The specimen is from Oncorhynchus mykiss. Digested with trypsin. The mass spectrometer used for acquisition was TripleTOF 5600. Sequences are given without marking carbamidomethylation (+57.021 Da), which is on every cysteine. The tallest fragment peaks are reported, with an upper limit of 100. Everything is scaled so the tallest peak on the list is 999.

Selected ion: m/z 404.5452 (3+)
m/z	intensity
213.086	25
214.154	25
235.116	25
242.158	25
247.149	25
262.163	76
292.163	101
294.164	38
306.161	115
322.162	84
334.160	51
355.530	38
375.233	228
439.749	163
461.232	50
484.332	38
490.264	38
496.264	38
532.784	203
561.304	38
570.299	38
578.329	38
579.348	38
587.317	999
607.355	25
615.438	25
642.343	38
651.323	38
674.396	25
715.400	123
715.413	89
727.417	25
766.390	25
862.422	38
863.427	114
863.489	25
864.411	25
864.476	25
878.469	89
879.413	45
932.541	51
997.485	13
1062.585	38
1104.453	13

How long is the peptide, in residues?
The peptide is 9 residues long.

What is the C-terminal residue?
It is arginine (R).

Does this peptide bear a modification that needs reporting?
Nope.

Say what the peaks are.
y3: 375.233
y4: 490.264
y5: 587.317
y5++: 294.164
y6: 715.413
y7: 878.469
y8++: 532.784
b2: 334.160
y5-NH3: 570.299
a2: 306.161
internal-PD: 213.086

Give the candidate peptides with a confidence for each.
FWYKPDISR
ID confidence: firm

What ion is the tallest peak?
That's y5 at m/z 587.317, in other words the last 5 residues (PDISR), charge 1+.

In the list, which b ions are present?
b2.

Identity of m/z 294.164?
mz=294.164; ion=y5++; description=the last 5 residues (PDISR), charge 2+